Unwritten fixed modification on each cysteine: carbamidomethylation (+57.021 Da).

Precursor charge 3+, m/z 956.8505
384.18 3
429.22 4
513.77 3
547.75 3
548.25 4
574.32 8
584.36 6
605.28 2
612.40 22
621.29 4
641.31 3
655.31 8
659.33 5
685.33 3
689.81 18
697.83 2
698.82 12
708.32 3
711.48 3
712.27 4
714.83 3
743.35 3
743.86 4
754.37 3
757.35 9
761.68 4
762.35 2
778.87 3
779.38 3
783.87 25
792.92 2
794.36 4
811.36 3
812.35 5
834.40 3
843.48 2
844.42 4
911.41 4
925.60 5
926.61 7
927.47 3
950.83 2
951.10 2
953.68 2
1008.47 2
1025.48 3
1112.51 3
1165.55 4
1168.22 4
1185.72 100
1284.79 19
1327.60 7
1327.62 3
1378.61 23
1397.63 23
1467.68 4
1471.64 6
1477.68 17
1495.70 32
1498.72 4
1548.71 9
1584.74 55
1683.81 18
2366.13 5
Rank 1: ESHTQEVTLSAGSSVAVPYTIVPLVVGK
Estimated confidence: 0.90
Chemical formula: C128H210N32O42
Matched intensity: 67%
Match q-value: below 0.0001
Order not fixed by the main ion series: E1-E6, T8-L9, G12-S13, S14-V15, P18-Y19, T20-I21, P23-K28
Annotated peaks: 547.75: b10-H2O++, 548.25: b10-NH3++, 574.32: internal PYTIV, 584.36: y11-H2O++, 612.40: y6, 655.31: b13-H2O++, 698.82: b14-H2O++, 711.48: y7, 712.27: b6, 757.35: b15++, 783.87: b16-H2O++, 811.36: b7, 843.48: y17++, 925.60: y9, 950.83: precursor-H2O+++, 1008.47: b9-NH3, 1025.48: b9, 1112.51: b10, 1165.55: b11-H2O, 1185.72: y11, 1284.79: y12, 1327.62: b13, 1397.63: b14-NH3, 1495.70: b15-H2O, 1584.74: b16, 1683.81: b17

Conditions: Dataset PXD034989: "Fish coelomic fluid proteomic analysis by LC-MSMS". Digestion was done with trypsin. The instrument used was timsTOF Pro.